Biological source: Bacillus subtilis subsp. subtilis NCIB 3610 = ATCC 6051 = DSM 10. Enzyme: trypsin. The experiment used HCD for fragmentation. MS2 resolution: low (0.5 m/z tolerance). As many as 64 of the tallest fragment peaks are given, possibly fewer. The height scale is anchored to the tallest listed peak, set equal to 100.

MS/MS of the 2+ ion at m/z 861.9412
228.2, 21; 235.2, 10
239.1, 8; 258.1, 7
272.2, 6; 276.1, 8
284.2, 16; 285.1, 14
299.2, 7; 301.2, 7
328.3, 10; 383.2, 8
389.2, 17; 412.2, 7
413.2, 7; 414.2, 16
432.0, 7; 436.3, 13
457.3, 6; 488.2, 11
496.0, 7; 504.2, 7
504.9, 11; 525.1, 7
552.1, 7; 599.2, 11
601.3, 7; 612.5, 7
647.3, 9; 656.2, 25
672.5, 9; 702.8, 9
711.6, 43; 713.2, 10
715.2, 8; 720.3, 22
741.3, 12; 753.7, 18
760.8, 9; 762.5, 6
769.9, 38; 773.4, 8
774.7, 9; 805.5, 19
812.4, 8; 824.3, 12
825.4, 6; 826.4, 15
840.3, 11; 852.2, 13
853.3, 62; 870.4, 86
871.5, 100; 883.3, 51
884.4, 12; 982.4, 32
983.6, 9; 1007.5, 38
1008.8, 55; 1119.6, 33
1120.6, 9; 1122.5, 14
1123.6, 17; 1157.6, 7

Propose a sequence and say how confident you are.
AKQEFHVGNLYFNR - 0.99

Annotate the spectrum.
m/z 436.3: y3
m/z 599.2: y4
m/z 826.4: y6
m/z 883.3: y7
m/z 982.4: y8
m/z 1119.6: y9
m/z 762.5: y12^2
m/z 328.3: b3
m/z 457.3: b4
m/z 741.3: b6
m/z 840.3: b7
m/z 272.2: y2-NH3
m/z 713.2: a6
m/z 812.4: a7
m/z 853.3: p-H2O^2
m/z 884.4: y7 isotope
m/z 983.6: y8 isotope
m/z 1120.6: y9 isotope

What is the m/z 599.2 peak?
m/z 599.2 represents y4, namely the last 4 residues (YFNR), charge 1+.

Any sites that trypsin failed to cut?
The peptide has 1, after K2.

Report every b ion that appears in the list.
b3, b4, b6 and b7.